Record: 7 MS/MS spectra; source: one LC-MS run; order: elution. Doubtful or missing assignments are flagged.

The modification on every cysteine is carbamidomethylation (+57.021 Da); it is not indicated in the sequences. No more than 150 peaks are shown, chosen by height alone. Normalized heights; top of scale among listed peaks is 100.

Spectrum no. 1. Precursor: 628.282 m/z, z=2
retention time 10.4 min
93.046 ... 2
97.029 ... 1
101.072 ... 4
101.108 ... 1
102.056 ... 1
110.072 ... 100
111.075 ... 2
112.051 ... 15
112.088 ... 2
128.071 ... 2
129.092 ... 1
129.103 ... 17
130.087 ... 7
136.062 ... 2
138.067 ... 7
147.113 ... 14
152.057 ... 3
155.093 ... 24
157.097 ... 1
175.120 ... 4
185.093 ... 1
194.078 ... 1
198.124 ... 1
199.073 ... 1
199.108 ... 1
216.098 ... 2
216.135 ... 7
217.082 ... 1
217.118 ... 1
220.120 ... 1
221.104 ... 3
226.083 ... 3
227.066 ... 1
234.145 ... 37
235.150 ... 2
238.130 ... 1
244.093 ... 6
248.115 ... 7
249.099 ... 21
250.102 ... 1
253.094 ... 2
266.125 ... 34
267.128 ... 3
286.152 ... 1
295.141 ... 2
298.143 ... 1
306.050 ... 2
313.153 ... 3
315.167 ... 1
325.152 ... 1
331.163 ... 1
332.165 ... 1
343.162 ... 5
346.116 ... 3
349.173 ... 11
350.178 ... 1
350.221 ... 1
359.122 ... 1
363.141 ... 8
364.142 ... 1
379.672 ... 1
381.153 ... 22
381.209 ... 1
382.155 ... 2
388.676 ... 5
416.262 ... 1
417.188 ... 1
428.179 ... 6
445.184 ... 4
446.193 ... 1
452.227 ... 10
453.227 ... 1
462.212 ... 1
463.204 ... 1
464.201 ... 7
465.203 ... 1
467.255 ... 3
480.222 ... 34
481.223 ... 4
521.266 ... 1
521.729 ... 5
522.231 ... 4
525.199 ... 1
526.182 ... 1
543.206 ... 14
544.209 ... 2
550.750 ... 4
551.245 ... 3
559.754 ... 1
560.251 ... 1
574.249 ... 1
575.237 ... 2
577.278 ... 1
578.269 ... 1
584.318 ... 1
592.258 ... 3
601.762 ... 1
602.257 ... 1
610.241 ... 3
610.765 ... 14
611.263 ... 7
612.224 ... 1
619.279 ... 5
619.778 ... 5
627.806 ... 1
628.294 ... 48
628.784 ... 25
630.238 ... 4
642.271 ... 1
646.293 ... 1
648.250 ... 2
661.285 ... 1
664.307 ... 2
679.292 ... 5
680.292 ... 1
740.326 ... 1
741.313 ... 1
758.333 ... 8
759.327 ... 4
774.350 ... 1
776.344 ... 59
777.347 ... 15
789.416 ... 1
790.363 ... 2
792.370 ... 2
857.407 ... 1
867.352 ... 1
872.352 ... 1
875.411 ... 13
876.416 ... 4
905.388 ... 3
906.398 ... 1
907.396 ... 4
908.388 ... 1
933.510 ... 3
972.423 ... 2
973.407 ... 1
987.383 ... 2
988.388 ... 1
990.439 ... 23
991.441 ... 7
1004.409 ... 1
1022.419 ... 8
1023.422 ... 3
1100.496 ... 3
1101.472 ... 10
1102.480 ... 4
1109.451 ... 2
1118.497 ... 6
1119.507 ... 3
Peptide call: HQDVPSQDDSK
Confidence: 99%
Formula: C50H78N16O22
Backbone bonds with an ion: 10 of 10
Protein's organism: Homo sapiens
Order taken from the database: none
Matched peaks: imm(Q) 101.072 | imm(K) 101.108 | imm(H) 110.072 | imm(H) 13C 111.075 | y1-H2O 129.103 | y1-NH3 130.087 | y1 147.113 | internal PS-CO 157.097 | internal PS 185.093 | internal SQ 216.098 | y2-H2O 216.135 | y2-NH3 217.118 | y2 234.145 | y2 13C 235.150 | a2 238.130 | internal QD 244.093 | b2-H2O 248.115 | b2-NH3 249.099 | b2-NH3 13C 250.102 | b2 266.125 | b2 13C 267.128 | internal PSQ-H2O 295.141 | internal PSQ 313.153 | y3-H2O 331.163 | internal QDV 343.162 | y3 349.173 | y3 13C 350.178 | internal QDD 359.122 | b3-H2O 363.141 | b3-H2O 13C 364.142 | y7-H2O++ 379.672 | b3 381.153 | b3 13C 382.155 | y7++ 388.676 | internal PSQD 428.179 | y4-H2O 446.193 | a4 452.227 | a4 13C 453.227 | b4-H2O 462.212 | y4 464.201 | y4 13C 465.203 | b4 480.222 | b4 13C 481.223 | internal PSQDD 543.206 | internal PSQDD 13C 544.209 | y10-H2O++ 550.750 | y10-NH3++ 551.245 | y10++ 559.754 | y10++ 13C 560.251 | y5-H2O 574.249 | y5-NH3 575.237 | b5 577.278 | y5 592.258 | parent-H2O++ 619.279 | parent-H2O++ 13C 619.778 | internal PSQDDS 630.238 | b6-H2O 646.293 | y6-H2O 661.285 | b6 664.307 | y6 679.292 | y6 13C 680.292 | y7-H2O 758.333 | b7-H2O 774.350 | y7 776.344 | y7 13C 777.347 | b7 792.370 | y8-H2O 857.407 | y8 875.411 | y8 13C 876.416 | b8 907.396 | y9-H2O 972.423 | y9-NH3 973.407 | y9 990.439 | y9 13C 991.441 | b9-H2O 1004.409 | b9 1022.419 | b9 13C 1023.422 | y10-H2O 1100.496 | y10-NH3 1101.472 | y10-NH3 13C 1102.480 | b10 1109.451 | y10 1118.497 | y10 13C 1119.507

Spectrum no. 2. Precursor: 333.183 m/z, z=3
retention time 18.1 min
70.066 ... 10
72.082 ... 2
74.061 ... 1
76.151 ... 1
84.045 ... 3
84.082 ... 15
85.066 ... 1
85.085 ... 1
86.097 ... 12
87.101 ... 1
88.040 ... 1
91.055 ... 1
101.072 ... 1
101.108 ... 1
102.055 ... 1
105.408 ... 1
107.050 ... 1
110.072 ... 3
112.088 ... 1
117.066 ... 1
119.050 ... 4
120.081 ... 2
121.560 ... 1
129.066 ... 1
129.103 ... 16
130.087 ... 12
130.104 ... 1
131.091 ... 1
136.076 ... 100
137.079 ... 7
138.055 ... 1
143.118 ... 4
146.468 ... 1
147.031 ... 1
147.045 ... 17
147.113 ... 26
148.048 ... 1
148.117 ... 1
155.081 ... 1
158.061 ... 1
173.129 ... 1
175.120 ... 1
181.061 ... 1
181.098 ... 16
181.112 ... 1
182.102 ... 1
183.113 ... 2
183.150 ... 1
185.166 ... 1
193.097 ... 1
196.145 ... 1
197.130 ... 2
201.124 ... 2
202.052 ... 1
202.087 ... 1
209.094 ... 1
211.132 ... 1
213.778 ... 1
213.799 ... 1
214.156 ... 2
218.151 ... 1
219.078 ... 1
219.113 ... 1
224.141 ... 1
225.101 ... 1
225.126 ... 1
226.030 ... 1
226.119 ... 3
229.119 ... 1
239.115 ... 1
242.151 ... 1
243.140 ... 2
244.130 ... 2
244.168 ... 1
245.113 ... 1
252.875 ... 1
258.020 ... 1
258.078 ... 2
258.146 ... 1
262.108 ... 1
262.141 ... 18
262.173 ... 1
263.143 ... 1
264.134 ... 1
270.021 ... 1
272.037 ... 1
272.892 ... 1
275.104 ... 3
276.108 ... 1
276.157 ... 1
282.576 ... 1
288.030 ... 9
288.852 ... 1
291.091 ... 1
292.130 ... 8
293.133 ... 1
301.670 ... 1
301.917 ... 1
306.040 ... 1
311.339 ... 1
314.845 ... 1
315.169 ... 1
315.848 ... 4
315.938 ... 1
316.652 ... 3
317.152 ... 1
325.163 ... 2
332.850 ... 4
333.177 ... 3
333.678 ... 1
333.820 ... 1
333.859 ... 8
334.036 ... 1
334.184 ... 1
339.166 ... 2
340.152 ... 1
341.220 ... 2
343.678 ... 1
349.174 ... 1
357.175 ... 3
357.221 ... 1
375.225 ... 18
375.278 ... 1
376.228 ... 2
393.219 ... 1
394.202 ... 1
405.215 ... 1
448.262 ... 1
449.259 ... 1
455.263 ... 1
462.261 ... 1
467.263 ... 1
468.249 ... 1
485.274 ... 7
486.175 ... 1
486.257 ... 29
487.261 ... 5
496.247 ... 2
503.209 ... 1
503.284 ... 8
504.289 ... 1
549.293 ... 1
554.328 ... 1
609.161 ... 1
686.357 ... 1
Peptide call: VPAPEQVEK isolated at M+1
Confidence: 35%
Other possibilities: PLTHSLSDK (confidence 30%)
More than one sequence is compatible with the scan.
Matched peaks (top candidate): imm(P) 70.066 | imm(V) 72.082 | y1++ 74.061 | imm(E-H2O) 84.045 | imm(K-NH3) 84.082 | imm(K-NH3) 13C 85.085 | imm(Q) 101.072 | imm(K) 101.108 | imm(E) 102.055 | y1-H2O 129.103 | y1-NH3 130.087 | y1-H2O 13C 130.104 | y1-NH3 13C 131.091 | y1 147.113 | y1 13C 148.117 | b2 197.130 | y4-H2O++ 243.140 | y2-H2O 258.146 | y2 276.157 | parent+++ 332.850 | y3 375.225 | y3 13C 376.228 | y4-H2O 485.274 | y4-NH3 486.257 | y4-NH3 13C 487.261 | y4 503.284 | y4 13C 504.289

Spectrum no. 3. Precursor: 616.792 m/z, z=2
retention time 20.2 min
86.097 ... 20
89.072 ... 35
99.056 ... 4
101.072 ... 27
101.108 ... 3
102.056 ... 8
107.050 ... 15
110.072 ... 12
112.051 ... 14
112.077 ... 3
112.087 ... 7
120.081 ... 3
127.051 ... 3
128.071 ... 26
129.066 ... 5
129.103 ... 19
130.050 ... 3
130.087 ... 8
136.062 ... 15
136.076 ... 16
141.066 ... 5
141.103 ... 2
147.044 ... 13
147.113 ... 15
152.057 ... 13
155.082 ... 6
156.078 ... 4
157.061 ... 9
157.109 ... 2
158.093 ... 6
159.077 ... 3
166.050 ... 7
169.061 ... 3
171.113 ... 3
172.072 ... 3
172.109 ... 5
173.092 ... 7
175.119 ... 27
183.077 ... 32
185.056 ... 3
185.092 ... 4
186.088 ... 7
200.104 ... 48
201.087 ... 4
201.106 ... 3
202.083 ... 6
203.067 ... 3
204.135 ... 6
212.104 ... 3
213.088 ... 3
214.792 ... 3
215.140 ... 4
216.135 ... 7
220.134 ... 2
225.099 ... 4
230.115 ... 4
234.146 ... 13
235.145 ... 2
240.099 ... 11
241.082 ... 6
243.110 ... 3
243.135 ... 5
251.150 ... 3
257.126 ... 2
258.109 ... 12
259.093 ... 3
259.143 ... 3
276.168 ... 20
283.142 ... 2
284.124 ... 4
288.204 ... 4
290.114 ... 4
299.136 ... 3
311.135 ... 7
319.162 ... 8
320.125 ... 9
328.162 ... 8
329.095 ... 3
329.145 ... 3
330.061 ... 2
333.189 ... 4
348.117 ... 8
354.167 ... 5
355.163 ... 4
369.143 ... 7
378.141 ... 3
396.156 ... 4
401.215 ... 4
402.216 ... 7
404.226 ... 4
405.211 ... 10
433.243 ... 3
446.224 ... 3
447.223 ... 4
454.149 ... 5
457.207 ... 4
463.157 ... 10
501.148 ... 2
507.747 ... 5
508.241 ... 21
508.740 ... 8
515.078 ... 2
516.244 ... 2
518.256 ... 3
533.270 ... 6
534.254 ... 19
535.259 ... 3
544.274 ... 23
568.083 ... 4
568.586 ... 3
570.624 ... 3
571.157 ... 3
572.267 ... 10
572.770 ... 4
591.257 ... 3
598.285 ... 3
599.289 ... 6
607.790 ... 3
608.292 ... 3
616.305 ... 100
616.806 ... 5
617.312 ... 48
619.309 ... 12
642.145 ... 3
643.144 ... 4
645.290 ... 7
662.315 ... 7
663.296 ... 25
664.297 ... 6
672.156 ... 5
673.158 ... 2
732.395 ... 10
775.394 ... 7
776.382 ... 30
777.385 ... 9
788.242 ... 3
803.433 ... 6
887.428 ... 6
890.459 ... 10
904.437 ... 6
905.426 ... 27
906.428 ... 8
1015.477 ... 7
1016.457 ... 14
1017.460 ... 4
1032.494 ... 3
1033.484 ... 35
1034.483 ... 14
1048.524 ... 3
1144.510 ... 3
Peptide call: AQQELEEQ[+0.9840]TR
Confidence: 98%
Formula: C49H81N15O22
Backbone bonds with an ion: 8 of 9
Protein's organism: Homo sapiens
Order taken from the database: A1-Q2
Matched peaks: imm(L/I) 86.097 | imm(Q) 101.072 | imm(E) 102.056 | imm(R-NH3) 112.087 | y1-H2O 157.109 | y1-NH3 158.093 | a2 172.109 | y1 175.119 | b2-NH3 183.077 | b2 200.104 | b2 13C 201.106 | y2-NH3 259.143 | y2 276.168 | b3-NH3 311.135 | b3 328.162 | y3 405.211 | b4 457.207 | y8-H2O++ 508.241 | y8-H2O++ 13C 508.740 | y4-H2O 516.244 | y4 534.254 | y4 13C 535.259 | y9-H2O++ 572.267 | y9-H2O++ 13C 572.770 | parent-H2O++ 607.790 | parent-H2O++ 13C 608.292 | y5-H2O 645.290 | y5 663.296 | y5 13C 664.297 | y6 776.382 | y6 13C 777.385 | y7 905.426 | y7 13C 906.428 | y8-H2O 1015.477 | y8-NH3 1016.457 | y8-NH3 13C 1017.460 | y8 1033.484 | y8 13C 1034.483 | y9-NH3 1144.510

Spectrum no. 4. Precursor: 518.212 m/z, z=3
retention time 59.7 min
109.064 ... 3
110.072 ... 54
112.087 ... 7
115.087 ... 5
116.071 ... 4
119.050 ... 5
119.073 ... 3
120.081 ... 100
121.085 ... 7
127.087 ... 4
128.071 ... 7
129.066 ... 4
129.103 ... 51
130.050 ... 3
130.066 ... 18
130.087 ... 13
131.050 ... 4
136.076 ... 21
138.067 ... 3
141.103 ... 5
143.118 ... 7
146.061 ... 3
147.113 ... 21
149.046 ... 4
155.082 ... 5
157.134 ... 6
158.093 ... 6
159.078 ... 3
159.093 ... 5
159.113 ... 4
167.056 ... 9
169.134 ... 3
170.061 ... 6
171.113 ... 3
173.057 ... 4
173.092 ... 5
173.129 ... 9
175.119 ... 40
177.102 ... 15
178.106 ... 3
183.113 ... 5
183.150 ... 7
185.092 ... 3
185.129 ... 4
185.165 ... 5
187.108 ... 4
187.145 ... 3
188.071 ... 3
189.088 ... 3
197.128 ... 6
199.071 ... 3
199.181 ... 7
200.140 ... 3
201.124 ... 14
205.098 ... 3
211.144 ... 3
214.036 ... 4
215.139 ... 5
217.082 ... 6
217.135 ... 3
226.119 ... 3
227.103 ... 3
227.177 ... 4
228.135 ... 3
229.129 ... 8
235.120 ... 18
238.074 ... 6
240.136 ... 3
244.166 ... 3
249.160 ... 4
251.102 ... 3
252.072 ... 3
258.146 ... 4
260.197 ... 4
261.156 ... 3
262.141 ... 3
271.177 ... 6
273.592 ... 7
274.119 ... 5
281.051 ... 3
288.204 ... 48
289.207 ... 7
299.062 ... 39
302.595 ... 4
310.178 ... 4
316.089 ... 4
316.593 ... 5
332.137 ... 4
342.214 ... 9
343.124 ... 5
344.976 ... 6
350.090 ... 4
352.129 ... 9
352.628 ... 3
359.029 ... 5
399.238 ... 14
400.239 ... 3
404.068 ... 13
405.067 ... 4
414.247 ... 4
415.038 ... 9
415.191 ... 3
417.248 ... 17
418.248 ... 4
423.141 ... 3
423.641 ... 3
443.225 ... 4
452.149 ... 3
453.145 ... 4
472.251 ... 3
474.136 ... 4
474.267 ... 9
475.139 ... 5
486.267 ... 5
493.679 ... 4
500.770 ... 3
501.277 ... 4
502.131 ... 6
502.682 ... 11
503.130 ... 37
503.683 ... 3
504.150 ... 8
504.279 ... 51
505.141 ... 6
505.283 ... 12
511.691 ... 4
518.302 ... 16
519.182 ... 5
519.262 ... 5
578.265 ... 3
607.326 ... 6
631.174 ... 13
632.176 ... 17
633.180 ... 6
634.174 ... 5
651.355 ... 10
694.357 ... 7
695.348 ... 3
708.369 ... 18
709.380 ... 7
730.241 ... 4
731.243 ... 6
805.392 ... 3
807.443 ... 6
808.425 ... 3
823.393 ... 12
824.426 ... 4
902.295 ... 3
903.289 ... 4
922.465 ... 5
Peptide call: HPDVEVDGFSELR and an iron(III) ion in place of three protons (+52.911 Da), position not fixed by the fragments
Confidence: 90%
Protein's organism: Homo sapiens
Matched peaks: imm(H) 110.072 | imm(R-NH3) 112.087 | imm(F) 120.081 | imm(F) 13C 121.085 | y1-NH3 158.093 | internal DG 173.057 | y1 175.119 | internal GF-CO 177.102 | internal GF-CO 13C 178.106 | internal SE-CO 189.088 | internal SE-H2O 199.071 | internal GF 205.098 | internal SE 217.082 | b2 235.120 | y2-NH3 271.177 | y2 288.204 | y2 13C 289.207 | b5++ 316.089 | y3-H2O 399.238 | y3-H2O 13C 400.239 | y3 417.248 | y3 13C 418.248 | b7++ 423.141 | b7++ 13C 423.641 | a4 474.136 | y4-H2O 486.267 | b4 502.131 | y4 504.279 | y4 13C 505.283 | b5 631.174 | y5 651.355 | y6 708.369 | b6 730.241 | y7-H2O 805.392 | y7 823.393 | b8 902.295 | y8 922.465

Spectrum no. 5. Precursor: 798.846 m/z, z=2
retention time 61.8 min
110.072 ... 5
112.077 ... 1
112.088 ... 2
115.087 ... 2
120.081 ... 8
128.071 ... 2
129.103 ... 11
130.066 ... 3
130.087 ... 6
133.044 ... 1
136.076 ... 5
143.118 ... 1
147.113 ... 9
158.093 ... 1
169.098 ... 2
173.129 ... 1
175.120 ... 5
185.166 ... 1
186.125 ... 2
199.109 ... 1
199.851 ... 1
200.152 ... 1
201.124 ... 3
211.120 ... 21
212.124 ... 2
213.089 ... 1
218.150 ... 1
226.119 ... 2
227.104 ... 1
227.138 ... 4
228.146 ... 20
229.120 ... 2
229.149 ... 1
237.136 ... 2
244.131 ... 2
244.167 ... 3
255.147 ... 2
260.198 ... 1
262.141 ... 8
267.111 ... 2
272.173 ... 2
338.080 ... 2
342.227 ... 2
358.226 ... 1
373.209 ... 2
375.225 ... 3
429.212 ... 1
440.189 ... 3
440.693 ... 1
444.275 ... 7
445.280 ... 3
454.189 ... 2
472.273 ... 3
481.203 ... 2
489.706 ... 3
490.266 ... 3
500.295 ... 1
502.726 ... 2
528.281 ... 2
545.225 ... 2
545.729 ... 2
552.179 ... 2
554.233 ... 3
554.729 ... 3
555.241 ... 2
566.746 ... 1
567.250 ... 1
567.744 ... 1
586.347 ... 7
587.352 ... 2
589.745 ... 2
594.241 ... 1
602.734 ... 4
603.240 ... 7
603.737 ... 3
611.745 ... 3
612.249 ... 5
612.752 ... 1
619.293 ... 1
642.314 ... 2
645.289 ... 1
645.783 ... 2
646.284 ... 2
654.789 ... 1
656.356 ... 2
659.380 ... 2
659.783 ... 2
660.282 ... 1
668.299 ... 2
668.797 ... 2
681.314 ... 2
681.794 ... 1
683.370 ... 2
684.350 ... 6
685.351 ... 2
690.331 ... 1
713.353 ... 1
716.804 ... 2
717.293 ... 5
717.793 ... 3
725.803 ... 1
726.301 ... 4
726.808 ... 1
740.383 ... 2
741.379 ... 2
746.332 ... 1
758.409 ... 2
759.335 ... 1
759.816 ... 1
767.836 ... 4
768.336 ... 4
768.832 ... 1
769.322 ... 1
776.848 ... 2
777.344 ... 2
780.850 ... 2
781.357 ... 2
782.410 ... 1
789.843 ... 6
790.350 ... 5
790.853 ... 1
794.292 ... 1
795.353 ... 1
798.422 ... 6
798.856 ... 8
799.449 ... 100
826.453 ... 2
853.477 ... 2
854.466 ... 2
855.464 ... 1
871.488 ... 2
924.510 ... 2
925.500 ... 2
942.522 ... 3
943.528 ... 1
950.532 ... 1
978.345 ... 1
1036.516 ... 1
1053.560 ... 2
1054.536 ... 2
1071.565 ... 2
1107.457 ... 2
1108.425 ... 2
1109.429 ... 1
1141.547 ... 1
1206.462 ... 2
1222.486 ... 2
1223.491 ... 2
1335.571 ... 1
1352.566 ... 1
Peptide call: no peptide assigned

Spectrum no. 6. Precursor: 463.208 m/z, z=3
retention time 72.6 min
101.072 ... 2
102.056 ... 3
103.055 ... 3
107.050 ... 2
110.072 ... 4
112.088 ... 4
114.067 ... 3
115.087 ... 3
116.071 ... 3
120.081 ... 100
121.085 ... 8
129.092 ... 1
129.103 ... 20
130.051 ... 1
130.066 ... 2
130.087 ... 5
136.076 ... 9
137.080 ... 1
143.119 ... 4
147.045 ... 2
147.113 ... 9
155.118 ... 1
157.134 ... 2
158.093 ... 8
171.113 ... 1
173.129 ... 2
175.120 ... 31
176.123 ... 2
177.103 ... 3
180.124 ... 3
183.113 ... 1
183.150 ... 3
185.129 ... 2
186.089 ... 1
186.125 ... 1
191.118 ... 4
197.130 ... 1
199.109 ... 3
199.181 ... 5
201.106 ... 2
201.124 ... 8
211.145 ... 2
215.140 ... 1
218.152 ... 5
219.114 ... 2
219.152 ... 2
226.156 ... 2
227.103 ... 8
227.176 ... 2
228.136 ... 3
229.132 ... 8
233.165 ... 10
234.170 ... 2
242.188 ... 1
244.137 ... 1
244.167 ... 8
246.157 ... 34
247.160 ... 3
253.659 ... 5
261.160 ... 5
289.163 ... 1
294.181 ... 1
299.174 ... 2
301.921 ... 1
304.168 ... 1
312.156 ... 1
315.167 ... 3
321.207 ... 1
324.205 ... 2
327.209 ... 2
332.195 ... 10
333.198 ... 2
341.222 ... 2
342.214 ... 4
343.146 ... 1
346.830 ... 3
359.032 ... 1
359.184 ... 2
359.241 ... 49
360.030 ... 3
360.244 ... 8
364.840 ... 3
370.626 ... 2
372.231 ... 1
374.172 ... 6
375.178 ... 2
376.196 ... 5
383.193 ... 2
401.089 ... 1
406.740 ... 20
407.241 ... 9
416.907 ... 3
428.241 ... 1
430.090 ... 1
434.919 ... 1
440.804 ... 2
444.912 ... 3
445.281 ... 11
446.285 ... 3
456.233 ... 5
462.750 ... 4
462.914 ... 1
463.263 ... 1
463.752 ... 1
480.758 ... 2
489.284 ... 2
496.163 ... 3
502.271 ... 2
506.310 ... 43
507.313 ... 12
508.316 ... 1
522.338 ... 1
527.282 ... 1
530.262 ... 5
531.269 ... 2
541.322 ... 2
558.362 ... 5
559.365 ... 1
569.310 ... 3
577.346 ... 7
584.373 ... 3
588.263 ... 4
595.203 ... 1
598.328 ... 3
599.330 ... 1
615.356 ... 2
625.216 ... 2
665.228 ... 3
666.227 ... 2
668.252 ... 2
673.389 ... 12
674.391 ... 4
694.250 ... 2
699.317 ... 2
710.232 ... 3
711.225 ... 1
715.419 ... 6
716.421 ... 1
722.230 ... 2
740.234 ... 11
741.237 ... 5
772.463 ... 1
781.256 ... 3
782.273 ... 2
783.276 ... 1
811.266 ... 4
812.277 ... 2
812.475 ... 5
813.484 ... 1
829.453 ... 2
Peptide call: ISEIEDAAFLAR and an iron(III) ion in place of three protons (+52.911 Da), position not fixed by the fragments
Confidence: 90%
Matched peaks: imm(E) 102.056 | imm(R-NH3) 112.088 | imm(F) 120.081 | imm(F) 13C 121.085 | internal LA-CO 157.134 | y1-NH3 158.093 | a2 173.129 | y1 175.120 | y1 13C 176.123 | y3++ 180.124 | b2-H2O 183.113 | internal LA 185.129 | internal AF-CO 191.118 | b2 201.124 | internal AF 219.114 | y2-NH3 229.132 | internal FL-CO 233.165 | internal FL-CO 13C 234.170 | y2 246.157 | y2 13C 247.160 | y4++ 253.659 | internal FL 261.160 | y3-NH3 342.214 | y3 359.241 | y3 13C 360.244 | y4-NH3 489.284 | b4 496.163 | y4 506.310 | y4 13C 507.313 | y4 13C2 508.316 | y5 577.346 | b6-H2O 722.230 | b6 740.234 | b6 13C 741.237 | a7 783.276 | b7 811.266

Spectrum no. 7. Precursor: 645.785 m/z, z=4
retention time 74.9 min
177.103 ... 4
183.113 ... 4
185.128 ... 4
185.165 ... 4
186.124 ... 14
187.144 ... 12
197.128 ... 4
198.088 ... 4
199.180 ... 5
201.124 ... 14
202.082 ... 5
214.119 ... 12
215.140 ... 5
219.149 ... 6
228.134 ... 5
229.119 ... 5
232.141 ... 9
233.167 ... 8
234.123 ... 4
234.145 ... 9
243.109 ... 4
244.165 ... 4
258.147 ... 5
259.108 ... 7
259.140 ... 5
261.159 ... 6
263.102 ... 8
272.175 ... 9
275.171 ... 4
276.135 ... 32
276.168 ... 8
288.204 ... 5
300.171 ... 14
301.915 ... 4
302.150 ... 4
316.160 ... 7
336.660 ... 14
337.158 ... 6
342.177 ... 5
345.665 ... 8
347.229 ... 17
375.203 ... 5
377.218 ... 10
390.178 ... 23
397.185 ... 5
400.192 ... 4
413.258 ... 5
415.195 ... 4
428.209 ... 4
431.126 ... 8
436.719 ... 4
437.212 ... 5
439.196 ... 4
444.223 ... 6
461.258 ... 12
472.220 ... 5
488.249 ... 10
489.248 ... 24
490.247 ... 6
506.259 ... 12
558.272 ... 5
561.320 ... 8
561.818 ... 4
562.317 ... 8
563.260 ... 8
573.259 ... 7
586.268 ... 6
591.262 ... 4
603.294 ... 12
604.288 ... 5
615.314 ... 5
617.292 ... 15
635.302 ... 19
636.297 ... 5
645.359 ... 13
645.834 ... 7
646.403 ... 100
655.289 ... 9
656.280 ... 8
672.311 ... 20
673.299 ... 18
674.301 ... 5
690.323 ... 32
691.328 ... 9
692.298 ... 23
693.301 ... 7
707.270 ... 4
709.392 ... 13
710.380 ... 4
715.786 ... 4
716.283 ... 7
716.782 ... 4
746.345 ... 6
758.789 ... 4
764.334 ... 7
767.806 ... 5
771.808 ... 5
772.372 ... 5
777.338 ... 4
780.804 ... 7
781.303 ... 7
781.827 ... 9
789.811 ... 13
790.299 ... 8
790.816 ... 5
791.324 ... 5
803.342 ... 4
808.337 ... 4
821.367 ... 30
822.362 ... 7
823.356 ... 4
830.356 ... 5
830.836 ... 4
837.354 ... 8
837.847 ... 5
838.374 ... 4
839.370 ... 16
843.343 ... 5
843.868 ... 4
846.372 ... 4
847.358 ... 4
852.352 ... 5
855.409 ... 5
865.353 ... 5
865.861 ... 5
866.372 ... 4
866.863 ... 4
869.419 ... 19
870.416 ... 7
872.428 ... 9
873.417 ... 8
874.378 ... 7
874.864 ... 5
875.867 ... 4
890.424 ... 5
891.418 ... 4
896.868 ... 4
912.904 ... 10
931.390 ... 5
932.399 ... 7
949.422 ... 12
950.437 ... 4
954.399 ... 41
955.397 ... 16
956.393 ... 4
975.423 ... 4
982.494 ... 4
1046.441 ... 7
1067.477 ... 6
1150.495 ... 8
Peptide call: not identified

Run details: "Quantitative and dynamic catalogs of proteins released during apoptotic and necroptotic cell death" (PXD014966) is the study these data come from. This one is from Homo sapiens. The study maps proteins released by human myeloid cells undergoing TNF-induced apoptosis or necroptosis using label-free proteomics in time-course experiments. These runs are total proteomes of cells treated with vehicle, a caspase inhibitor, or TNF plus a SMAC mimetic for 1 to 7 hours. The sample: time: 3 h; method: label-free. Proteins were cut into peptides with trypsin. The peptide ions were fragmented by HCD.